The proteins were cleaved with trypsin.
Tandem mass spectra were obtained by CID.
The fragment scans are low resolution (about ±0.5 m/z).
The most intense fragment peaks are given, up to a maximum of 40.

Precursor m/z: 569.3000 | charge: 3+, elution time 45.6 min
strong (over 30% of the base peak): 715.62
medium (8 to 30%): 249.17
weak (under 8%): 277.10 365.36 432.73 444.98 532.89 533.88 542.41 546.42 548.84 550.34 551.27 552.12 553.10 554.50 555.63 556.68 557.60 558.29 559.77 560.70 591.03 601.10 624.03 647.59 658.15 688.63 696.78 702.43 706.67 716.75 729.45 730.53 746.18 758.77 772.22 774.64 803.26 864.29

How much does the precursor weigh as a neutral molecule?
Neutral mass: 1704.878 Da; formula: (m/z − 1.00728) × 3.

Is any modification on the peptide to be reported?
Negative.

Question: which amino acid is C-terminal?
Lysine (K).

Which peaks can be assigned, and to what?
* 729.45 = y6
* 365.36 = y6^2
* 601.10 = y10^2
* 715.62 = y12^2 +DN
* 277.10 = b2 +YI
* 249.17 = a2

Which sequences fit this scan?
YIDNPNFIPEKVEK, probability 99%

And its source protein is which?
Dynein heavy chain 6, axonemal (CGI_10020015, K1QKN4), residues 2816 to 2829; number of other genes with the same peptide: 3.

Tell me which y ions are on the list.
y6, y10 and y12.

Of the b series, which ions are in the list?
b2.

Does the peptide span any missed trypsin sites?
The number of missed sites is 1: after K11.